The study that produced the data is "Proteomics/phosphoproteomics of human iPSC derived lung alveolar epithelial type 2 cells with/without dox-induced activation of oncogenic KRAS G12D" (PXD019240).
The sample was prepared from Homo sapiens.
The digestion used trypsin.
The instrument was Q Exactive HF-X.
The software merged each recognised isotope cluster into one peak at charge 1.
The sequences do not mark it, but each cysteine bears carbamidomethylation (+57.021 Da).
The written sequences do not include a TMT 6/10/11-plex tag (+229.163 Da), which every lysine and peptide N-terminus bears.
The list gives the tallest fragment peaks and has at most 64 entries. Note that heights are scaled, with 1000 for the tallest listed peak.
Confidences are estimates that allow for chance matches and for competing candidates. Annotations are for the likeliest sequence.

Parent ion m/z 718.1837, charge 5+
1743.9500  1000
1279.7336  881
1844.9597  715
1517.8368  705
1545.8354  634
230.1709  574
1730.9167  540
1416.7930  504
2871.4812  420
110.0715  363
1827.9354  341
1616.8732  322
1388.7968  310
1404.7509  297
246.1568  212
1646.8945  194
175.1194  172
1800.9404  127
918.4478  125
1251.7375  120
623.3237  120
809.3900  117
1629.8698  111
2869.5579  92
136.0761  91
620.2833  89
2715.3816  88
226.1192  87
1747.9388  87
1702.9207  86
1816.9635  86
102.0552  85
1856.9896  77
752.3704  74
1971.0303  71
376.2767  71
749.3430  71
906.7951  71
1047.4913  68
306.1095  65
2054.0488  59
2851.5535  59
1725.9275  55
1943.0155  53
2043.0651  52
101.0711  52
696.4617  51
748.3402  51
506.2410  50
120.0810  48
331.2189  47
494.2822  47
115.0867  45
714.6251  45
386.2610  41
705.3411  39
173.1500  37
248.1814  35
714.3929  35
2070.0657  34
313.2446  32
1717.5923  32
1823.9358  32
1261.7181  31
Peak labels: 175.1194 y1, 246.1568 y2, 506.2410 y4, 620.2833 y5, 748.3402 y6, 918.4478 y8, 1047.4913 y9, 1404.7509 y10, 1517.8368 y11, 1856.9896 y14, 1971.0303 y15, 331.2189 b1, 494.2822 b2, 623.3237 b3, 752.3704 b4, 809.3900 b5, 1279.7336 b7, 1416.7930 b8, 1545.8354 b9, 1616.8732 b10, 1730.9167 b11, 1844.9597 b12, 2070.0657 b14, 1725.9275 y13-NH3, 1261.7181 b7-H2O, 1827.9354 b12-NH3, 1251.7375 a7, 1388.7968 a8, 1702.9207 a11, 1816.9635 a12, 226.1192 internal PQ, 696.4617 internal PQLK, 101.0711 immonium Q, 102.0552 immonium E, 110.0715 immonium H, 136.0761 immonium Y, 230.1709 whole tag
Assignment: TYEEGLKHEANNPQLKEGLQNMEAR
Estimated confidence: high
Monoisotopic mass: 3585.8818 Da
Mass error: +0.1 ppm
Intensity explained: 73%
Backbone bonds with an ion: 20 of 24
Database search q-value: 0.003
Neutral mass: 3585.882 Da
Residues whose order the peaks leave open: L6-K7, P13-Q14, G18-L19, M22-E23